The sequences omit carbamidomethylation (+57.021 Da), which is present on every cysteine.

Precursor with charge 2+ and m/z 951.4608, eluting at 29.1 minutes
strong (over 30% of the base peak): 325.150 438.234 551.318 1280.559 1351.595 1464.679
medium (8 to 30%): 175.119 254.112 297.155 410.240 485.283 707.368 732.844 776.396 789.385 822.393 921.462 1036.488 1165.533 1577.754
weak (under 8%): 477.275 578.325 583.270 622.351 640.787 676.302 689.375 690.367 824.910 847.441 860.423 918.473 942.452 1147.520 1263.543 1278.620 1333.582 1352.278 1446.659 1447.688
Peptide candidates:
#1 (-17.03)-QAAALLADEDVDETSSKR [0.99]
Error: +3.0 ppm | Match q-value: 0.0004 | Observed mass: 1900.907 Da | Order taken from the database: Q1-A2, S15-K17
Ions assigned:
175.119 → y1
254.112 → b3
297.155 → a4
325.150 → b4
410.240 → a5
438.234 → b5
477.275 → y4
551.318 → b6
578.325 → y5
583.270 → y10^2+
622.351 → b7
640.787 → y11^2+
676.302 → y12^2+
707.368 → y6
732.844 → y13^2+
789.385 → y14^2+
822.393 → y7
824.910 → y15^2+
860.423 → y16^2+
921.462 → y8
942.452 → precursor-18^2+
1036.488 → y9
1147.520 → y10-18
1165.533 → y10
1263.543 → y11-17
1280.559 → y11
1333.582 → y12-18
1351.595 → y12
1446.659 → y13-18
1464.679 → y13
1577.754 → y14

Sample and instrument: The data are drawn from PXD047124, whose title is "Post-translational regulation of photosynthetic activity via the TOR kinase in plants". The biological source of the sample is Nicotiana benthamiana. Conditions of this sample: material: leaf; treatment: AZD-8055 (TOR inhibitor); dose: 10 µM. The digesting enzyme was trypsin. Precursors were fragmented using HCD; instrument: Q Exactive.